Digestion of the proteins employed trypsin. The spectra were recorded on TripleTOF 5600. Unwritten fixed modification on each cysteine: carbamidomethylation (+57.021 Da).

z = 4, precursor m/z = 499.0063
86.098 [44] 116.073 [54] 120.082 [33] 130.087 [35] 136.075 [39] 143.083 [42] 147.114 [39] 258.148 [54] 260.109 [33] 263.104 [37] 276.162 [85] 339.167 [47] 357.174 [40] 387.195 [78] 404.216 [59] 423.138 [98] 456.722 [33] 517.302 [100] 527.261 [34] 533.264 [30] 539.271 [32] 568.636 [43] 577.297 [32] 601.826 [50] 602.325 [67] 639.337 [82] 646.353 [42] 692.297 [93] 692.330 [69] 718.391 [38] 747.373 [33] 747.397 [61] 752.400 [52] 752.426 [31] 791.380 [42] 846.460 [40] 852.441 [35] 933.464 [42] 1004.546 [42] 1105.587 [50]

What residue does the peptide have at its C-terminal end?
Residue: lysine (K).

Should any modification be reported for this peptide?
Modifications to report: none.

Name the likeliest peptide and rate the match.
LGVCFDVPTASVTEIQEK
Estimated confidence: near certain
Other contenders: none in contention

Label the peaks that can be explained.
147.114: y1, 276.162: y2, 404.216: y3, 517.302: y4, 646.353: y5, 747.397: y6, 846.460: y7, 1004.546: y9, 1105.587: y10, 601.826: y11++, 692.297: b6, 791.380: b7, 130.087: y1-NH3, 258.148: y2-H2O, 387.195: y3-NH3, 260.109: int(VC), 263.104: int(FD), 423.138: int(CFD), 86.098: imm L/I, 120.082: imm F, 602.325: y11++ iso1

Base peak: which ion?
m/z: 517.302 | Ion: y4 | Description: the last 4 residues (IQEK), charge 1+

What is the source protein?
Nucleolar RNA helicase 2 (DDX21, Q9NR30), residues 679 to 696.

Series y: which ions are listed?
y1, y2, y3, y4, y5, y6, y7, y9, y10 and y11.